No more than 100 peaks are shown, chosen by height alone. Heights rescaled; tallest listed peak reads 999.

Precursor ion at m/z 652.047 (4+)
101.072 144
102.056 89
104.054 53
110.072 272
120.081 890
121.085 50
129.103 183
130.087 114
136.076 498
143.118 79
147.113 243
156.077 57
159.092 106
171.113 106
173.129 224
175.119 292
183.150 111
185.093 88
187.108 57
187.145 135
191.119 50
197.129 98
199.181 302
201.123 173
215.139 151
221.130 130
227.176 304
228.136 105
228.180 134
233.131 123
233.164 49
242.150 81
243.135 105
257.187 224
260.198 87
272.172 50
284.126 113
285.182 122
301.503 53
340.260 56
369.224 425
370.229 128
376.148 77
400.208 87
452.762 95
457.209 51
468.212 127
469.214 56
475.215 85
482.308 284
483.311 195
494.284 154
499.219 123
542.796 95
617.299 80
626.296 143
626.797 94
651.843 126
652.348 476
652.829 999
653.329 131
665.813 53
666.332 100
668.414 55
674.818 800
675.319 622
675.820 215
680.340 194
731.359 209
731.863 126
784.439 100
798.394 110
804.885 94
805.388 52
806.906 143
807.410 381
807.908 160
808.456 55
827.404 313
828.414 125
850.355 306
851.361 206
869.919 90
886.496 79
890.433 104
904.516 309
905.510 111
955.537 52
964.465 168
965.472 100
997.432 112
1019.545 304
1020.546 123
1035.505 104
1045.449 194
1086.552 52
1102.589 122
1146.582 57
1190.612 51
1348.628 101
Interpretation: DK(cam)SSPYDFM(ox)LPSEAHFADYVGR
How sure: medium, 70%
Other contenders: none in contention
Precursor neutral mass: 2604.159 Da
Fragment matches:
immonium E	102.056
immonium M	104.054
immonium H	110.072
immonium F	120.081
immonium F iso1	121.085
immonium Y	136.076
y1	175.119
b2-NH3	284.126
b4-H2O	457.209
b4	475.215
b8^2+	499.219
y11-H2O^2+	617.299
y11^2+	626.296
y11^2+ iso1	626.797
y12-H2O^2+	665.813
y12^2+	674.818
y12^2+ iso1	675.319
y12^2+ iso2	675.820
y6	680.340
y13^2+	731.359
y13^2+ iso1	731.863
y14^2+	804.885
y14^2+ iso1	805.388
y7	827.404
y7 iso1	828.414
b7	850.355
b7 iso1	851.361
y8	964.465
y8 iso1	965.472
b8	997.432
y9	1035.505
y12	1348.628

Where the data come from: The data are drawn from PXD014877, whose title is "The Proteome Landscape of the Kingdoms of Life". Conditions of this sample: organism: Gallus gallus; fraction: high-pH fraction 7. Cleaved with trypsin. Mass spectrometer: Q Exactive. Fragmentation method: HCD.